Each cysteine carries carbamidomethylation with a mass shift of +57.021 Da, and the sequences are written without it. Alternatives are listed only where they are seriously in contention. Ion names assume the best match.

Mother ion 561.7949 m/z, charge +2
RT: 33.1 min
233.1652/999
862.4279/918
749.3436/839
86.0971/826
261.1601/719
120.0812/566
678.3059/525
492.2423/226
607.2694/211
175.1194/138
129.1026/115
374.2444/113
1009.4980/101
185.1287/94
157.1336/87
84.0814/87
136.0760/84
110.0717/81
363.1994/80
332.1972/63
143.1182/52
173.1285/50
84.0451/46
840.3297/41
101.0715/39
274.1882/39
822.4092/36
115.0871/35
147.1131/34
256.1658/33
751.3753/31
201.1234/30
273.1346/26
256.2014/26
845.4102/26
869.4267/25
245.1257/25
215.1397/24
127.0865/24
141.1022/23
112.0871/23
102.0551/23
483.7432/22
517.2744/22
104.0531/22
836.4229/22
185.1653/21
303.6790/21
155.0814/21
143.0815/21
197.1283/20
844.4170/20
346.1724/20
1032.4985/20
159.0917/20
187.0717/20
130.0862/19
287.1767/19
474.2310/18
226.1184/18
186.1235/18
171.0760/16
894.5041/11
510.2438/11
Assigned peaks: 175.1194 y1+, 363.1994 y3+, 492.2423 y4+, 607.2694 y5+, 678.3059 y6+, 749.3436 y7+, 862.4279 y8+, 1009.4980 y9+, 261.1601 b2+, 374.2444 b3+, 245.1257 y2-NH3+, 346.1724 y3-NH3+, 474.2310 y4-H2O+, 844.4170 y8-H2O+, 233.1652 a2+, 115.0871 internal AA-CO, 143.0815 internal AA, 157.1336 internal LA-CO, 185.1287 internal LA, 187.0717 internal AD, 256.1658 internal LAA, 332.1972 internal FLA, 84.0451 immonium E-H2O, 86.0971 immonium L/I, 102.0551 immonium E, 112.0871 immonium R-NH3, 120.0812 immonium F
Call: LFLAADETSR
Assignment confidence: firm
Alternatives: n/a
PTMs: none; Calculated mass: 1121.5717 Da; Mass error: +3.2 ppm; Cleavages seen: 8 of 9; Measured neutral mass: 1121.575 Da

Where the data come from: Organism of origin: Burkholderia sp. H5.7(2011). Experimental condition: strain: SRS-46; genome: SAMN08567954; material: cells; treatment: untreated (no uranium); dose: 0 µM uranium; time: 1 day; medium: 4 M medium with 0.04% yeast extract. Enzyme: trypsin. Acquired on Q Exactive.